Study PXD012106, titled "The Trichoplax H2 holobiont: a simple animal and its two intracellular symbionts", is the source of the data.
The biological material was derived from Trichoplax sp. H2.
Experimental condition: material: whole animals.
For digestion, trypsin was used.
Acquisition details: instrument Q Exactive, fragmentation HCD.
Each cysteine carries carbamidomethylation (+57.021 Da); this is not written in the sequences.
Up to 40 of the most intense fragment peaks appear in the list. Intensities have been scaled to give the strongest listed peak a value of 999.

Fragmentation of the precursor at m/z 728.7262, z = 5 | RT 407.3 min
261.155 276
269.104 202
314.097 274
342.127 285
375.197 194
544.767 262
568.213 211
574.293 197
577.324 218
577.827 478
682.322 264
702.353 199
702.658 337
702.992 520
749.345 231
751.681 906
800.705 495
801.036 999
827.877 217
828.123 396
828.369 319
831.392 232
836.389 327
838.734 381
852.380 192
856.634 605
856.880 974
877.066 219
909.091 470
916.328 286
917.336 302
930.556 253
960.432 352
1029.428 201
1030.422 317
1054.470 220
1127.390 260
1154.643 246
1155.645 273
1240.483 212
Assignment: DTDWEHMPDLFFYRDPEEVEKEEQAQNNK [0.90]
Chemical formula: C159H227N41O56S
Monoisotopic mass: 3638.5896 Da
Mass error: +1.4 ppm
Matched intensity: 50%
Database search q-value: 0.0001
Precursor neutral mass: 3638.595 Da
Ion assignments:
261.16 → y2+
314.10 → b3-H2O+
342.13 → int DPE
375.20 → y3+
544.77 → y9++
568.21 → int DWEH
574.29 → y5+
702.35 → y6+
702.66 → y17+++
702.99 → y17+++ isotope
751.68 → y18+++
800.71 → y19+++
801.04 → y19+++ isotope
827.88 → y14-NH3++
831.39 → y7+
836.39 → y14++
909.09 → y22+++
960.43 → y8+
1240.48 → b10+